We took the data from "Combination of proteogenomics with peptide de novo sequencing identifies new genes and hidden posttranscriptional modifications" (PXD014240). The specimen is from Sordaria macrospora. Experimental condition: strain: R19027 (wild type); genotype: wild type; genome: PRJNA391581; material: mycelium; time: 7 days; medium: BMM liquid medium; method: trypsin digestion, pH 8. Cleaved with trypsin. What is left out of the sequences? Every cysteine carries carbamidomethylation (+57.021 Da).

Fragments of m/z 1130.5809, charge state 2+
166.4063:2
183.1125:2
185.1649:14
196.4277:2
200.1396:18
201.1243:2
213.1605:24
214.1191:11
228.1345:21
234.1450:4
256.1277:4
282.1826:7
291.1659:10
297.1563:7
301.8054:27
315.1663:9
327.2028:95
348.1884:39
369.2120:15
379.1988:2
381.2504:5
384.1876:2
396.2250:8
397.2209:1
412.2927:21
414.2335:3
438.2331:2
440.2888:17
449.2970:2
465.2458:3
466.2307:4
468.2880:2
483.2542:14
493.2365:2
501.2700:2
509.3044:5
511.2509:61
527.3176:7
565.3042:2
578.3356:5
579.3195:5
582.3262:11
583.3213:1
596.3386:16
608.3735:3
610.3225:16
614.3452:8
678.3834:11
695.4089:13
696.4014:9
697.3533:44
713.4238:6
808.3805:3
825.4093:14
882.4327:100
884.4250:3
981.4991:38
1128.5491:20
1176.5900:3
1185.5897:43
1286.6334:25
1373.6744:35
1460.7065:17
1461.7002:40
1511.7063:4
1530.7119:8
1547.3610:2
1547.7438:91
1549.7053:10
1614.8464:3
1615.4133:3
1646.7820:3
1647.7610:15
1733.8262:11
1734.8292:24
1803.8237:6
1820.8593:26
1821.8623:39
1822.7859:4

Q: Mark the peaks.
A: 882.4327 = y9+, 327.2028 = b3+, 1547.7438 = y16+, 511.2509 = y5+, 697.3533 = y7+, 1185.5897 = y12+, 1821.8623 = y19+ 13C, 348.1884 = y4+, 981.4991 = y10+, 1373.6744 = y14+, 1820.8593 = y19+, 1286.6334 = y13+, 213.1605 = b2+, 412.2927 = a4+, 228.1345 = int(NI), 1128.5491 = y11+, 200.1396 = int(NI-CO), 440.2888 = b4+, 1460.7065 = y15+, 596.3386 = b6-H2O+, 610.3225 = y6+, 185.1649 = a2+, 825.4093 = y8+, 695.4089 = b7-H2O+, 1733.8262 = y18+, 214.1191 = int(VN), 291.1659 = y3+, 315.1663 = int(NIS), 696.4014 = b7-NH3+, 1530.7119 = y16-NH3+, 614.3452 = b6+, 297.1563 = int(NIS-H2O), 527.3176 = b5+, 1803.8237 = y19-NH3+, 713.4238 = b7+, 509.3044 = b5-H2O+, 234.1450 = y2+, 808.3805 = y8-NH3+, 1646.7820 = y17+, 414.2335 = int(VNIS), 201.1243 = int(IS), 183.1125 = int(IS-H2O), 493.2365 = y5-H2O+

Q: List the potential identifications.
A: IVNISSVSSSTGFVGQSVYGGSK
Match confidence: 0.99
Close rivals: none found

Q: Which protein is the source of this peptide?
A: Ketoreductase domain-containing protein (SMACR_05535, A0A8S8ZXI2), residues 149 to 171.

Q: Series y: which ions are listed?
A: y2, y3, y4, y5, y6, y7, y8, y9, y10, y11, y12, y13, y14, y15, y16, y17, y18 and y19.

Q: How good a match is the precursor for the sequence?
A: Taking 1130.5764 as the calculated m/z, the error equals +4.0 ppm.

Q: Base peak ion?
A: Assignment for m/z 882.4327: y9+, i.e. the last 9 residues (GQSVYGGSK), charge 1+.